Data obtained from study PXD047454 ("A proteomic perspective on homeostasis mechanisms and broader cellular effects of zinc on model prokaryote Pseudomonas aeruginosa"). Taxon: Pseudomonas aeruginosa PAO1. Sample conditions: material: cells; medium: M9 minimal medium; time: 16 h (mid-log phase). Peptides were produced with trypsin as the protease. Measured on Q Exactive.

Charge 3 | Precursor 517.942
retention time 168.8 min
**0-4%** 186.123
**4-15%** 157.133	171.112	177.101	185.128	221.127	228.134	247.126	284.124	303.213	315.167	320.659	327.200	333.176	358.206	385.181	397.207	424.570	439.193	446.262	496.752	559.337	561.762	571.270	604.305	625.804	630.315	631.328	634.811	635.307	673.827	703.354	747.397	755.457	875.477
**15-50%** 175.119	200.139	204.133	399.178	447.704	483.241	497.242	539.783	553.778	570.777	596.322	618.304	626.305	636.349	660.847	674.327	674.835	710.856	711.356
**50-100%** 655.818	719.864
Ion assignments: y2 = 204.133; y3 = 333.176; y4 = 446.262; y5 = 559.337; y7 = 755.457; y10++ = 570.777; y11++ = 634.811; y13++ = 719.864; b2 = 171.112; y2-H2O = 186.123; y3-H2O = 315.167; y11-H2O++ = 625.804; y11-NH3++ = 626.305; y13-H2O++ = 710.856; y13-NH3++ = 711.356
Candidate: LGIQAFEPVLIEGK plus a calcium ion in place of two protons (+37.947 Da), site not determined (fairly confident, 90%)
From protein: DNA-directed RNA polymerase subunit beta' (rpoC, Q9HWC9)
Protein positions: 432-445
Organism: Pseudomonas aeruginosa
Neutral mass: 1550.804 Da